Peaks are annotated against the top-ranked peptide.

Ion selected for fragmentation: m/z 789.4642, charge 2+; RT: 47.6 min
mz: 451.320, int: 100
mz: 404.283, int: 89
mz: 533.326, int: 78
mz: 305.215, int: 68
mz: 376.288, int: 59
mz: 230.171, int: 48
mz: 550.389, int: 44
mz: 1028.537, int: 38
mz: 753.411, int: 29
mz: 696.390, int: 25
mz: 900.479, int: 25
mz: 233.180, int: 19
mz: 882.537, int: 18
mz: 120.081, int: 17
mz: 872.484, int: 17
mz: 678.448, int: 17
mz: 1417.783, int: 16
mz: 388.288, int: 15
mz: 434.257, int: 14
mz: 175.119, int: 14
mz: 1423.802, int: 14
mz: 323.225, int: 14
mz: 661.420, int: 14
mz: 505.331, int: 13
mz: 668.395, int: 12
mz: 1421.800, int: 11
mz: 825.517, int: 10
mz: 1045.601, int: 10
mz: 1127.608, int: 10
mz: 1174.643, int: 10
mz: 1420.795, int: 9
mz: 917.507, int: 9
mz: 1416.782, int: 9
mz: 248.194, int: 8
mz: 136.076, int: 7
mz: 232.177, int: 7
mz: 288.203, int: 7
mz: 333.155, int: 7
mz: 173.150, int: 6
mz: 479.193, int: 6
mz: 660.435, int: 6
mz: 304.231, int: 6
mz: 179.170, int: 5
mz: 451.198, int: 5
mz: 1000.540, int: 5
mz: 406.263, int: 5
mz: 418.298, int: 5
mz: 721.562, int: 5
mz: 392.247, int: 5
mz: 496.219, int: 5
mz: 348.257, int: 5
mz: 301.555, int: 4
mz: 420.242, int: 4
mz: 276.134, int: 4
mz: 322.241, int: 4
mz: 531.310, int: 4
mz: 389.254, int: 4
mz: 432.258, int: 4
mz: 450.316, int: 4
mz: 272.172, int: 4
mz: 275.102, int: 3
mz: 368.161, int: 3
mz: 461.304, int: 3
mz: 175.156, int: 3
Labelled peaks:
451.320: y1+ +K(+304.21)
550.389: y2+ +V
678.448: y3+ +Q
825.517: y4+ +F
882.537: y5+ +G
1045.601: y6+ +Y
1174.643: y7+ +E
404.283: b1+ +(+304.21)-V
533.326: b2+ +E
696.390: b3+ +Y
753.411: b4+ +G
900.479: b5+ +F
1028.537: b6+ +Q
1127.608: b7+ +V
660.435: y3-H2O+
661.420: y3-NH3+
376.288: a1+
505.331: a2+
668.395: a3+
872.484: a5+
1000.540: a6+
276.134: int(FQ)
333.155: int(GFQ)
368.161: int(YGF)
496.219: int(YGFQ)
120.081: imm(F)
136.076: imm(Y)
305.215: tag ion
Candidate: (+304.21)-VEYGFQVK(+304.21), 99%
Modified residues: a TMTpro tag on the N-terminus and a TMTpro tag on K8; Calculated monoisotopic mass: 1576.9110 Da; Matched intensity: 70%; Bond coverage: 7 of 7; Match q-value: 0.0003; Observed mass: 1576.914 Da; Residues the ladder does not order: none

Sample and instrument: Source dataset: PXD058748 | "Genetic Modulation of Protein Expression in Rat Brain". Sample from Rattus norvegicus. The sample: material: whole brain. Proteolytic enzyme: trypsin. Mass spectrometer Orbitrap Fusion, fragmentation HCD.